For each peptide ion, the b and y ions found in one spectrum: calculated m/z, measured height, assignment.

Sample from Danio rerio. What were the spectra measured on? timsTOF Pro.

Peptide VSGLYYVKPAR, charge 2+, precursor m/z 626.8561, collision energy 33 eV
mz:244.129 ab:9 "b3"
mz:343.209 ab:31 "y3"
mz:357.213 ab:13 "b4"
mz:471.304 ab:100 "y4"
mz:520.277 ab:9 "b5"
mz:570.372 ab:82 "y5"
mz:683.340 ab:19 "b6"
mz:733.436 ab:61 "y6"
mz:782.408 ab:2 "b7"
mz:896.499 ab:62 "y7"
mz:1009.583 ab:11 "y8"
mz:1066.604 ab:12 "y9"
mz:1153.636 ab:3 "y10"

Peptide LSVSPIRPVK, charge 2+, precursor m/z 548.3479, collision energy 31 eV
mz:201.123 ab:37 "b2"
mz:300.192 ab:12 "b3"
mz:343.234 ab:20 "y3"
mz:387.224 ab:49 "b4"
mz:484.277 ab:23 "b5"
mz:499.335 ab:34 "y4"
mz:597.361 ab:16 "b6"
mz:612.419 ab:38 "y5"
mz:709.472 ab:100 "y6"
mz:753.462 ab:22 "b7"
mz:796.504 ab:85 "y7"
mz:850.515 ab:6 "b8"
mz:895.572 ab:27 "y8"
mz:949.583 ab:12 "b9"
mz:982.604 ab:25 "y9"

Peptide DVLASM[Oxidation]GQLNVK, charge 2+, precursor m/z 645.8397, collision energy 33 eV
mz:215.103 ab:39 "b2"
mz:246.181 ab:44 "y2"
mz:328.187 ab:65 "b3"
mz:360.224 ab:69 "y3"
mz:399.224 ab:48 "b4"
mz:473.308 ab:99 "y4"
mz:486.256 ab:23 "b5"
mz:601.367 ab:39 "y5"
mz:633.291 ab:25 "b6"
mz:658.388 ab:100 "y6"
mz:805.424 ab:56 "y7"
mz:892.456 ab:84 "y8"
mz:963.493 ab:75 "y9"
mz:1076.577 ab:26 "y10"

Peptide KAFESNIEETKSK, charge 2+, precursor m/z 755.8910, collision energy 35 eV
mz:234.145 ab:12 "y2"
mz:347.208 ab:23 "b3"
mz:362.240 ab:57 "y3"
mz:463.287 ab:68 "y4"
mz:476.250 ab:41 "b4"
mz:563.282 ab:100 "b5"
mz:592.330 ab:67 "y5"
mz:677.325 ab:39 "b6"
mz:721.373 ab:46 "y6"
mz:790.409 ab:53 "b7"
mz:834.457 ab:24 "y7"
mz:919.452 ab:50 "b8"
mz:948.500 ab:37 "y8"
mz:1035.532 ab:11 "y9"
mz:1048.495 ab:10 "b9"
mz:1149.542 ab:63 "b10"
mz:1164.574 ab:14 "y10"
mz:1277.637 ab:24 "b11"
mz:1311.643 ab:31 "y11"
mz:1364.669 ab:10 "b12"
mz:1382.680 ab:20 "y12"

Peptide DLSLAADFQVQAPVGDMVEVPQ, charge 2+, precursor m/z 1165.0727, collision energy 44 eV
mz:244.129 ab:22 "y2"
mz:343.198 ab:79 "y3"
mz:429.234 ab:25 "b4"
mz:472.240 ab:43 "y4"
mz:500.271 ab:62 "b5"
mz:571.309 ab:100 "y5"
mz:686.336 ab:32 "b7"
mz:702.349 ab:39 "y6"
mz:833.404 ab:44 "b8"
mz:874.398 ab:10 "y8"
mz:961.463 ab:20 "b9"
mz:973.466 ab:25 "y9"
mz:1060.531 ab:39 "b10"
mz:1070.519 ab:11 "y10"
mz:1141.556 ab:48 "y11"
mz:1188.589 ab:10 "b11"
mz:1259.627 ab:45 "b12"
mz:1269.614 ab:32 "y12"

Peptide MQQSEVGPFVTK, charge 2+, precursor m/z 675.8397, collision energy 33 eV
mz:248.160 ab:52 "y2"
mz:260.106 ab:100 "b2"
mz:347.229 ab:65 "y3"
mz:388.165 ab:12 "b3"
mz:475.197 ab:62 "b4"
mz:494.297 ab:12 "y4"
mz:591.350 ab:55 "y5"
mz:604.240 ab:88 "b5"
mz:648.372 ab:76 "y6"
mz:703.308 ab:10 "b6"
mz:747.440 ab:54 "y7"
mz:857.382 ab:24 "b8"
mz:876.483 ab:10 "y8"
mz:963.515 ab:46 "y9"
mz:1091.573 ab:19 "y10"
mz:1219.632 ab:27 "y11"

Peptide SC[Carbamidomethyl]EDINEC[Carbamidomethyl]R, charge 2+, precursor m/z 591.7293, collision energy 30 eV
mz:248.070 ab:28 "b2"
mz:335.150 ab:100 "y2"
mz:377.113 ab:27 "b3"
mz:464.192 ab:36 "y3"
mz:492.139 ab:42 "b4"
mz:578.235 ab:45 "y4"
mz:605.224 ab:37 "b5"
mz:691.319 ab:65 "y5"
mz:719.266 ab:32 "b6"
mz:806.346 ab:49 "y6"
mz:935.389 ab:12 "y7"

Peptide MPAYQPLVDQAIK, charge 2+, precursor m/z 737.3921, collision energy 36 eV
mz:300.138 ab:38 "b3"
mz:459.293 ab:32 "y4"
mz:463.201 ab:48 "b4"
mz:574.320 ab:9 "y5"
mz:591.260 ab:100 "b5"
mz:673.388 ab:61 "y6"
mz:786.472 ab:9 "y7"
mz:801.396 ab:24 "b7"
mz:883.525 ab:9 "y8"
mz:900.465 ab:35 "b8"
mz:1011.583 ab:18 "y9"
mz:1015.492 ab:22 "b9"
mz:1174.647 ab:45 "y10"

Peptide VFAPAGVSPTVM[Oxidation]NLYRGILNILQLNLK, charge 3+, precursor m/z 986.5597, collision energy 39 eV
mz:247.144 ab:98 "b2"
mz:318.181 ab:45 "b3"
mz:374.240 ab:100 "y3"
mz:486.271 ab:57 "b5"
mz:543.293 ab:36 "b6"
mz:642.361 ab:48 "b7"
mz:729.393 ab:59 "b8"
mz:1236.704 ab:43 "y22^2"
mz:1320.749 ab:16 "y24^2"

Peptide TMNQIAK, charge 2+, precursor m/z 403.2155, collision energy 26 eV
mz:233.095 ab:77 "b2"
mz:331.234 ab:100 "y3"
mz:347.138 ab:23 "b3"
mz:459.293 ab:71 "y4"
mz:475.197 ab:50 "b4"
mz:573.336 ab:20 "y5"
mz:588.281 ab:20 "b5"
mz:704.376 ab:20 "y6"

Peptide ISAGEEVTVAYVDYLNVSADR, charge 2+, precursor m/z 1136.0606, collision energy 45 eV
mz:290.146 ab:13 "y2"
mz:361.183 ab:78 "y3"
mz:448.215 ab:87 "y4"
mz:458.225 ab:56 "b5"
mz:547.283 ab:60 "y5"
mz:587.267 ab:100 "b6"
mz:661.326 ab:76 "y6"
mz:686.336 ab:71 "b7"
mz:774.410 ab:38 "y7"
mz:787.383 ab:60 "b8"
mz:886.452 ab:74 "b9"
mz:937.474 ab:13 "y8"
mz:957.489 ab:44 "b10"
mz:1052.501 ab:87 "y9"
mz:1120.552 ab:13 "b11"
mz:1151.569 ab:32 "y10"
mz:1219.620 ab:35 "b12"
mz:1314.632 ab:57 "y11"
mz:1334.647 ab:72 "b13"
mz:1385.670 ab:32 "y12"
mz:1484.738 ab:13 "y13"
mz:1585.786 ab:78 "y14"
mz:1684.854 ab:28 "y15"